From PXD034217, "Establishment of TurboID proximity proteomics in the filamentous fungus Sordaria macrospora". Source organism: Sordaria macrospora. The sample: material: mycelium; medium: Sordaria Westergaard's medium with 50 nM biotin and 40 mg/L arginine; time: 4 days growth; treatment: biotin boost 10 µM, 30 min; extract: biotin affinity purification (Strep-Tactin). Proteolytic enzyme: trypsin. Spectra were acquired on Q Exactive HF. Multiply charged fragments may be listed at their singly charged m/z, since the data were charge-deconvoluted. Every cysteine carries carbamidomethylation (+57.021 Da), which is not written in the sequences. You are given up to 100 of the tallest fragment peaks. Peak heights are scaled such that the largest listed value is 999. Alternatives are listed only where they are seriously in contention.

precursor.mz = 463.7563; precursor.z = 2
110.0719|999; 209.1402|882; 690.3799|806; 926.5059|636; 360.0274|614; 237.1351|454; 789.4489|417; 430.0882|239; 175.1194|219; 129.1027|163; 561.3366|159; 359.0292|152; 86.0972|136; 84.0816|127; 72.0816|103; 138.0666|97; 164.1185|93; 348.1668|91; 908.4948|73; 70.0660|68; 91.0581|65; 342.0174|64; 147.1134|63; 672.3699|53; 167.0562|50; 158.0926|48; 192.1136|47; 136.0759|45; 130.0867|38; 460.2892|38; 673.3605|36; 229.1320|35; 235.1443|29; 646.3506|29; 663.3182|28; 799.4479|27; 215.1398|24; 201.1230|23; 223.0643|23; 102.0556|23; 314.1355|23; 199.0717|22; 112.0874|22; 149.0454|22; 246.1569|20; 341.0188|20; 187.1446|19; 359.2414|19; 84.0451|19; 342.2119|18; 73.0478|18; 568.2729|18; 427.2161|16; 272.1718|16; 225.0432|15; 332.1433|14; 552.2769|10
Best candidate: HVETTLAR - almost certain
Modified residues: none | Chemical formula: C39H67N13O13 | Mass error: -0.1 ppm | Backbone bonds with an ion: 7 of 7 | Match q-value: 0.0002 | Source protein: Alpha-1,4 glucan phosphorylase (SMACR_09126, A0A8S8ZGG3) | Protein's organism: Sordaria macrospora | Order taken from the database: none
Fragment annotation:
m/z 110.0719: Imm-H
m/z 209.1402: a2
m/z 690.3799: y6
m/z 926.5059: parent
m/z 237.1351: b2
m/z 789.4489: y7
m/z 175.1194: y1
m/z 561.3366: y5
m/z 86.0972: Imm-L/I
m/z 72.0816: Imm-V
m/z 348.1668: b3-H2O
m/z 672.3699: y6-H2O
m/z 158.0926: y1-NH3
m/z 460.2892: y4
m/z 229.1320: y2-NH3
m/z 215.1398: internal-TL
m/z 102.0556: Imm-E
m/z 314.1355: internal-ETT-H2O
m/z 112.0874: Imm-R-NH3
m/z 246.1569: y2
m/z 187.1446: internal-TL-CO
m/z 359.2414: y3
m/z 84.0451: Imm-E-H2O
m/z 342.2119: y3-NH3
m/z 568.2729: b5
m/z 332.1433: internal-ETT